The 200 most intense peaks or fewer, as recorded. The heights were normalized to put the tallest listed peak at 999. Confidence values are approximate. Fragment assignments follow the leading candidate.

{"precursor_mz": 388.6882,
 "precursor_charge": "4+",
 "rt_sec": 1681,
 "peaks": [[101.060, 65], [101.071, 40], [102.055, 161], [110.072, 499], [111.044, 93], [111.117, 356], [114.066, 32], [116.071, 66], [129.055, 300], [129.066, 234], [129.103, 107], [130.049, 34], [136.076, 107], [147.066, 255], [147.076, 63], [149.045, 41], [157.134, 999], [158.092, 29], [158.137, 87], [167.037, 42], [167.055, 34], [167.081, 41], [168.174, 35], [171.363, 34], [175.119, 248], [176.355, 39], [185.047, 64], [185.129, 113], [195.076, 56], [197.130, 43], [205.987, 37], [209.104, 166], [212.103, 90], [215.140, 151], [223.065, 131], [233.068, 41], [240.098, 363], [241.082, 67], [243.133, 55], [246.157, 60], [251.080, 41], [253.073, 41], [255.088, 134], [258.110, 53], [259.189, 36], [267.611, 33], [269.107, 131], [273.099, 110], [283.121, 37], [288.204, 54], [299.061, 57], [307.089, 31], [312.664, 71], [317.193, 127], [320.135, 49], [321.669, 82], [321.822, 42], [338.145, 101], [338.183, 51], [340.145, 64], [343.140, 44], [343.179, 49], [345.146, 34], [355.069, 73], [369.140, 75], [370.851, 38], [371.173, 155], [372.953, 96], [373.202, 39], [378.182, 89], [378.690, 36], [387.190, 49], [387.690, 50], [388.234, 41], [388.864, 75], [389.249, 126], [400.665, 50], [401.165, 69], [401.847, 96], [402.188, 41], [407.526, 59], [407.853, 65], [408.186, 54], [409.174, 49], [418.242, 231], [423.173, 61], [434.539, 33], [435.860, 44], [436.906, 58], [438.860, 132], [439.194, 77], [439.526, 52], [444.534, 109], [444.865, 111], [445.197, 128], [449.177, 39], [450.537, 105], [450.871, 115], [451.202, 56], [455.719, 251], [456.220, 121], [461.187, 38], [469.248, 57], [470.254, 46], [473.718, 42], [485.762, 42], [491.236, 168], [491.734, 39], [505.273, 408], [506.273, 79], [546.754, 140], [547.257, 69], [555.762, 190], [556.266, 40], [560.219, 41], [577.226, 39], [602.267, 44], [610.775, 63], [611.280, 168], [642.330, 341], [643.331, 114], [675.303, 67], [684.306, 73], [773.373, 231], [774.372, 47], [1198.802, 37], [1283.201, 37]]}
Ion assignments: a2 at 157.134; imm(H) at 110.072; y5 at 505.273; internal-EQ-H2O at 240.098; y6 at 642.330; y8^2 at 455.719; y1 at 175.119; y7 at 773.373; y4 at 418.242; y10^2 at 555.762; y11-NH3^2 at 611.280; y9^2 at 491.236; internal-AH at 209.104; imm(E) at 102.055; internal-LE-CO at 215.140; y10-H2O^2 at 546.754; internal-HM at 269.107; y3 at 317.193; y8^2+i at 456.220; y6+i at 643.331; b2 at 185.129; internal-EAH at 338.145; y7-H2O^2 at 378.182; a2+i at 158.137; y6^2 at 321.669; y5+i at 506.273; y12^2 at 684.306; y6-H2O^2 at 312.664; y10-H2O^2+i at 547.257; y12-H2O^2 at 675.303; internal-AHM at 340.145; y11-H2O^2 at 610.775; y2 at 246.157; internal-LE at 243.133; internal-EQ at 258.110; internal-EAH-H2O at 320.135; y7+i at 774.372; y10^2+i at 556.266; imm(Q) at 101.071; y9^2+i at 491.734; y1-NH3 at 158.092
Interpretation: ALEQEAHMHSTAAR
Estimated confidence: confident, 99%
PTMs: none; Mass error: -1.5 ppm; Backbone bonds with an ion: 11 of 13; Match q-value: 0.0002; Protein's organism: Mus musculus; Residues the ladder does not order: A1-L2, E3-Q4

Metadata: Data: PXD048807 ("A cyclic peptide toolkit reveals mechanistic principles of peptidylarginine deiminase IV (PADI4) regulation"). The sample analysed here came from Mus musculus. Proteins were digested with trypsin. How were the spectra acquired? On Q Exactive, using HCD.